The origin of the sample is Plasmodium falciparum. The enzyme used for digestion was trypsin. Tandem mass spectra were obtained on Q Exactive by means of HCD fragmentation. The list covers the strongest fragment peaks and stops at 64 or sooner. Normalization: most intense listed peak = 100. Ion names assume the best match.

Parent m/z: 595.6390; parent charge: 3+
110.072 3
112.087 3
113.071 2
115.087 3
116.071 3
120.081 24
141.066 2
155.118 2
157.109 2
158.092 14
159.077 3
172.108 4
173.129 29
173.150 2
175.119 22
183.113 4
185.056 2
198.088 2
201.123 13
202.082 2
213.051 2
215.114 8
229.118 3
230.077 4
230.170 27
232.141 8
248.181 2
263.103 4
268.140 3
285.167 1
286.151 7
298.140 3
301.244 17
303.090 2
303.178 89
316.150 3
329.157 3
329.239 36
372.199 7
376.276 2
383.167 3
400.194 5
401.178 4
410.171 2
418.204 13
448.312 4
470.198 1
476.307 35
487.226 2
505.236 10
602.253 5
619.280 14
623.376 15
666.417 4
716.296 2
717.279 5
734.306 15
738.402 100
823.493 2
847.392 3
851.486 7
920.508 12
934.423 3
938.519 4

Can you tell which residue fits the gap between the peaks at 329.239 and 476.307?
Gap 147.068: phenylalanine (F), residue mass 147.068.

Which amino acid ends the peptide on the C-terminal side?
Arginine, R.

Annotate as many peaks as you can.
175.119 = y1+, 232.141 = y2+, 303.178 = y3+, 418.204 = y4+, 505.236 = y5+, 619.280 = y6+, 734.306 = y7+, 847.392 = y8+, 934.423 = y9+, 329.239 = b1+, 476.307 = b2+, 623.376 = b3+, 738.402 = b4+, 851.486 = b5+, 938.519 = b6+, 157.109 = y1-H2O+, 158.092 = y1-NH3+, 215.114 = y2-NH3+, 285.167 = y3-H2O+, 286.151 = y3-NH3+, 400.194 = y4-H2O+, 401.178 = y4-NH3+, 487.226 = y5-H2O+, 602.253 = y6-NH3+, 716.296 = y7-H2O+, 717.279 = y7-NH3+, 920.508 = b6-H2O+, 301.244 = a1+, 448.312 = a2+, 823.493 = a5+, 173.129 = int. IS-CO, 183.113 = int. IS-H2O, 201.123 = int. IS, 202.082 = int. NS, 229.118 = int. DI, 230.077 = int. DN, 263.103 = int. FD, 298.140 = int. DIS-H2O, 316.150 = int. DIS, 410.171 = int. FFD, 112.087 = imm. R-NH3, 120.081 = imm. F, 230.170 = intact tag

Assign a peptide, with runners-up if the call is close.
(tmt)-VFFDISIDNSN(deam)AGR
ID confidence: high, 99%
Other possibilities: none

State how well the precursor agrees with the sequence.
The calculated m/z equals 595.6387; accordingly, the error equals +0.4 ppm.

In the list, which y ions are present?
y1, y2, y3, y4, y5, y6, y7, y8 and y9.

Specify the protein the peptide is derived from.
Peptidyl-prolyl cis-trans isomerase (Q25756), residues 7 to 20.

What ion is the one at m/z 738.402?
The signal at m/z 738.402 corresponds to b4+, namely the first 4 residues (VFFD), charge 1+.